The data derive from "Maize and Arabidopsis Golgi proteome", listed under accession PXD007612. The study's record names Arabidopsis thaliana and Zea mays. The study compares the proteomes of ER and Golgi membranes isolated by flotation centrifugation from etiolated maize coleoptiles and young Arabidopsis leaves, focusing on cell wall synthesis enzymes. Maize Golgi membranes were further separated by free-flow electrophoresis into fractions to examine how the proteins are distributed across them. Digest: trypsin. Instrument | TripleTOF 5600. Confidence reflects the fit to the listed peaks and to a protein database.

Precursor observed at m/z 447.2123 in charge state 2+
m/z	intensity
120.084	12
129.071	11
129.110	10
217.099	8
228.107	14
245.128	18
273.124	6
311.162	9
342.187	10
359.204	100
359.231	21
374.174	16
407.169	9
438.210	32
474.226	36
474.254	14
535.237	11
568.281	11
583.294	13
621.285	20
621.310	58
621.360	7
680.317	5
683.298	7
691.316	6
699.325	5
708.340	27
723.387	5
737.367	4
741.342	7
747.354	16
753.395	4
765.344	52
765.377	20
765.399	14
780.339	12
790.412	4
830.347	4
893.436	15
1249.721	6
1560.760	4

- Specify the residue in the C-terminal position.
  R, arginine.

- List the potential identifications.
  GAGSFDPSR (99%)

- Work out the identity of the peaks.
  120.084 imm F, 129.071 b2, 245.128 y2-NH3, 273.124 b4, 311.162 y5^2, 342.187 y3-NH3, 359.204 y3, 374.174 y7-H2O^2, 438.210 parent-H2O^2, 474.226 y4, 535.237 b6, 621.310 y5, 691.316 y6-NH3, 708.340 y6, 747.354 y7-H2O, 765.344 y7

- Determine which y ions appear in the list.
  y3, y4, y5, y6 and y7.

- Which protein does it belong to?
  procollagen-proline 4-dioxygenase (ZEAMMB73_Zm00001d032974, A0A1D6KVC3, Zea mays), residues 100 to 108 (shared; other genes: 5).